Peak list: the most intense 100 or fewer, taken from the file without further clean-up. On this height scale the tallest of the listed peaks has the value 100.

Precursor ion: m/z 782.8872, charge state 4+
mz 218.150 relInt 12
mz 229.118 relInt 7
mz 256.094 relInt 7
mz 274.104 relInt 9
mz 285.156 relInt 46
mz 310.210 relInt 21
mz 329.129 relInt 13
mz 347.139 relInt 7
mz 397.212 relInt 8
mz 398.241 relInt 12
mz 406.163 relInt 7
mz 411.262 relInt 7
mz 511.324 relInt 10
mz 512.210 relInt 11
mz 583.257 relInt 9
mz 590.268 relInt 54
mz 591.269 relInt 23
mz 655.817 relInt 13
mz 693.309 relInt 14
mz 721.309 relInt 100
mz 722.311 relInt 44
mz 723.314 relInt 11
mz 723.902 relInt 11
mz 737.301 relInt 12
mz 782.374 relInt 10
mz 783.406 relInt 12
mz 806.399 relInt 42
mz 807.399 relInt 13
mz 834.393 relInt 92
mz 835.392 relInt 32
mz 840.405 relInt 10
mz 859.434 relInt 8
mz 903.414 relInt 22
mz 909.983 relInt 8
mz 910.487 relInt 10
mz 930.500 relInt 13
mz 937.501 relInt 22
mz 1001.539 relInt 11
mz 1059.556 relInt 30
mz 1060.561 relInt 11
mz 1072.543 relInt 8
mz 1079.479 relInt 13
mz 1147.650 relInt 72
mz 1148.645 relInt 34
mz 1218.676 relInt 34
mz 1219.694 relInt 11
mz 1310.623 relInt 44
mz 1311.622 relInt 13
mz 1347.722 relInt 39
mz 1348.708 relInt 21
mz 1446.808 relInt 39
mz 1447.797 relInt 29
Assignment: RFDNGM(ox)IC(cam)ATENSAVVEAPIYKEWLAK
Probability correct: 90%
Formula: C138H214N36O43S2
Precursor mass error: +2.9 ppm
Share of listed intensity explained: 28%
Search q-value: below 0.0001
Measured neutral mass: 3127.520 Da
Order not shown by the fragments: R1-G5, I7-V15, P19-L25, A26-K27
Matched peaks:
1147.650 → y9+
590.268 → b5+
1446.808 → y12+
1347.722 → y11+
1148.645 → y9+ M+1
1218.676 → y10+
591.269 → b5+ M+1
218.150 → y2+
737.301 → b6+
723.902 → y12++

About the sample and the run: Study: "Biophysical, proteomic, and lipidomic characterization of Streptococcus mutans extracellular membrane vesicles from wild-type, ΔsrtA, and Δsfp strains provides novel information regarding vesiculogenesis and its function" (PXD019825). Material from Streptococcus mutans serotype C was analysed. Recorded for this sample: material: cytoplasmic membrane; medium: Terleckyj defined medium; genotype: srtA deletion. Cleavage enzyme: trypsin. Mass spectrometer used: Q Exactive HF.